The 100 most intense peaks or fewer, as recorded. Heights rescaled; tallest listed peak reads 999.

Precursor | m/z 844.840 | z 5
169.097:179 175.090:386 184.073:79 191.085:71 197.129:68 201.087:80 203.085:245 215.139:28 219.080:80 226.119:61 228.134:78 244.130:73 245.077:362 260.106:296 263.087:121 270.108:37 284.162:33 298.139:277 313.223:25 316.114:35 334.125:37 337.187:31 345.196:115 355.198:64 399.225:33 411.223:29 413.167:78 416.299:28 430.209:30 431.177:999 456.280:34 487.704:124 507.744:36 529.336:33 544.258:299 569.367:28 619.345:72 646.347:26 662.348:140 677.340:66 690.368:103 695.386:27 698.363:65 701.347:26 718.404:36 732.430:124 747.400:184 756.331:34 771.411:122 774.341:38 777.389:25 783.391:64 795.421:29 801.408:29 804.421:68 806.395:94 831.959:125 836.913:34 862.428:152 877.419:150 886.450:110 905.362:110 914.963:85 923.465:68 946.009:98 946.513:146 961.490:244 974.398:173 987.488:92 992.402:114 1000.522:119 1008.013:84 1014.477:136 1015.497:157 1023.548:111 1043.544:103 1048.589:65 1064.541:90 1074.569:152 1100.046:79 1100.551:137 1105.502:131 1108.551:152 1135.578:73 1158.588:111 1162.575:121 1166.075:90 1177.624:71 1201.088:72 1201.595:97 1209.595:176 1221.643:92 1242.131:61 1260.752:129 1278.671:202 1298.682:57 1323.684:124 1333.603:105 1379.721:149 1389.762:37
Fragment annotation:
* 263.087 = y2 +ED
* 334.125 = y3 +A
* 431.177 = y4 +P
* 544.258 = y5 +L
* 886.450 = y8 +DKV
* 1389.762 = y12
* 695.386 = y12 2+
* 219.080 = b2 +M[+15.9949]A
* 806.395 = b22 3+
* 245.077 = y2-H2O
* 316.114 = y3-H2O
* 413.167 = y4-H2O
* 1015.497 = b10-CH4SO
* 1100.046 = b20-H2O 2+
* 191.085 = a2
* 228.134 = internal GLG
* 298.139 = internal PAE
* 411.223 = internal LPAE
* 456.280 = internal LDKV
* 1100.551 = b20-H2O 2+ 13C
ID: M[+15.9949]AGLGLYGHYVRPHVGTYLDEAITSIKVYLDKVLPAED
Certainty: 50%
Other contenders: MAGLGLYGHYVRPH[+15.9949]VGTYLDEAITSIKVYLDKVLPAED (25%); MAGLGLYGHYVRP[+15.9949]HVGTYLDEAITSIKVYLDKVLPAED (10%); MAGLGLYGH[+15.9949]YVRPHVGTYLDEAITSIKVYLDKVLPAED (5%)
Taxon: Salmo salar | Observed mass: 4219.164 Da

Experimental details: The sample under study is from Salmo salar. The sample was digested using trypsin. The mass spectrometer used for acquisition was Q Exactive.